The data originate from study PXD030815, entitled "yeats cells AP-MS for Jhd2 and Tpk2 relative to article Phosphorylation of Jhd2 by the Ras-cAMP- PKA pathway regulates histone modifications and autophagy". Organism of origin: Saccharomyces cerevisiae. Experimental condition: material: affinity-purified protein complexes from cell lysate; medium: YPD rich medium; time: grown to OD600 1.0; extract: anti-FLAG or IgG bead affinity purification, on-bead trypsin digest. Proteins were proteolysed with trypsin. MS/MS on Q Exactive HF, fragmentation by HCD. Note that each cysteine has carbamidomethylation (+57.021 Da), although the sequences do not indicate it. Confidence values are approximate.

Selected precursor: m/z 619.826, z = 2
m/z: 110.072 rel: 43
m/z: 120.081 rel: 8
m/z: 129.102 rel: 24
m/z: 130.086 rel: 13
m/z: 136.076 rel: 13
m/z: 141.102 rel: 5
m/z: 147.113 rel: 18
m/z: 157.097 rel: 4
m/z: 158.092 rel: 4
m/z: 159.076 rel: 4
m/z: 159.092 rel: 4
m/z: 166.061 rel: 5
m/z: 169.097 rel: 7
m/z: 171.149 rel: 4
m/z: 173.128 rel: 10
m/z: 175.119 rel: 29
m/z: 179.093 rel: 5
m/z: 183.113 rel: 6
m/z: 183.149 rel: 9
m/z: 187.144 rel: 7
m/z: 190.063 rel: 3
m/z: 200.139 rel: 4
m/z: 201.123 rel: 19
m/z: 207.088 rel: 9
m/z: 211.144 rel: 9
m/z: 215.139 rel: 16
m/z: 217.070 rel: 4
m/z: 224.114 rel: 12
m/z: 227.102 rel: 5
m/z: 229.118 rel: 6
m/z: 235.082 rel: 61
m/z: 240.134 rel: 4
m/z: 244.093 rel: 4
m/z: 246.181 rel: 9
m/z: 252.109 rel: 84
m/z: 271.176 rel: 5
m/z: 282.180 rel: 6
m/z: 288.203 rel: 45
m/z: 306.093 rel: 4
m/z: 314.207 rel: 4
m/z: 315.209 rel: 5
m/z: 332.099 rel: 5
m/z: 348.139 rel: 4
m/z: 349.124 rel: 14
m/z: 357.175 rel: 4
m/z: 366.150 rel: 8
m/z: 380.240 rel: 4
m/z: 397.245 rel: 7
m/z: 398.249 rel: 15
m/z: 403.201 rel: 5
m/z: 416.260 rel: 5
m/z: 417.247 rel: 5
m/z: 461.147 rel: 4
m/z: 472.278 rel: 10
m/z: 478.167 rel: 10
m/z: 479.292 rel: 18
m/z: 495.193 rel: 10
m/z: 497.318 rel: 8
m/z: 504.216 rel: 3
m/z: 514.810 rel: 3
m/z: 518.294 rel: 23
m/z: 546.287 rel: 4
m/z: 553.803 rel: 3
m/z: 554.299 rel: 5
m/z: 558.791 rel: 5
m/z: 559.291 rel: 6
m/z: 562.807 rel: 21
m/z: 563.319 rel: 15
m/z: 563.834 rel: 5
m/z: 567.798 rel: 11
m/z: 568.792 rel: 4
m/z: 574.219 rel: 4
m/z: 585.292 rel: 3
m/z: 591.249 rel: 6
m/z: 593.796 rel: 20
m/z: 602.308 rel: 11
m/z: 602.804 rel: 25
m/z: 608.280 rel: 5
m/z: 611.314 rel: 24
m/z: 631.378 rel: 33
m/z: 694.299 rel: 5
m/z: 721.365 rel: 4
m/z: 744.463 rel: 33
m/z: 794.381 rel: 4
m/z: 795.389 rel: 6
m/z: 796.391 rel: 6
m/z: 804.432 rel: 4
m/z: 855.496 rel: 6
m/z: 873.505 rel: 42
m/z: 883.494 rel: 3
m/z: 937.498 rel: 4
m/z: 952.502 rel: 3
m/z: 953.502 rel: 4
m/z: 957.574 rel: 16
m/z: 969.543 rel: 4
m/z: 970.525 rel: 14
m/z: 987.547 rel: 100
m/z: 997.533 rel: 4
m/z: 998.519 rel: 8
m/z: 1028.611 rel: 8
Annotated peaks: 175.119 y1 +R, 288.203 y2 +I, 417.247 y3 +E, 518.294 y4 +T, 631.378 y5 +L, 744.463 y6 +L, 873.505 y7 +E, 987.547 y8 +N, 562.807 y9^2 +H, 252.109 b2 +NH, 366.150 b3 +N, 495.193 b4 +E, 608.280 b5 +L, 721.365 b6 +L, 158.092 y1-NH3, 271.176 y2-NH3, 855.496 y7-H2O, 969.543 y8-H2O, 970.525 y8-NH3, 553.803 y9-H2O^2, 554.299 y9-NH3^2, 235.082 b2-NH3, 348.139 b3-H2O, 349.124 b3-NH3, 478.167 b4-NH3, 591.249 b5-NH3, 224.114 a2, 611.314 parent-NH3^2, 187.144 int. LT-CO, 215.139 int. LT, 244.093 int. NE, 357.175 int. NEL, 110.072 immonium H
Proposed peptides:
#1 NHNELLTEIR 99%
Chemical formula: C52H87N17O18 | Cleavages seen: 9 of 9 | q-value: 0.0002 | Source protein: ATP synthase subunit alpha, mitochondrial (ATP1, P07251) | Residues: 512-521 | Species: Saccharomyces cerevisiae | Neutral mass: 1237.637 Da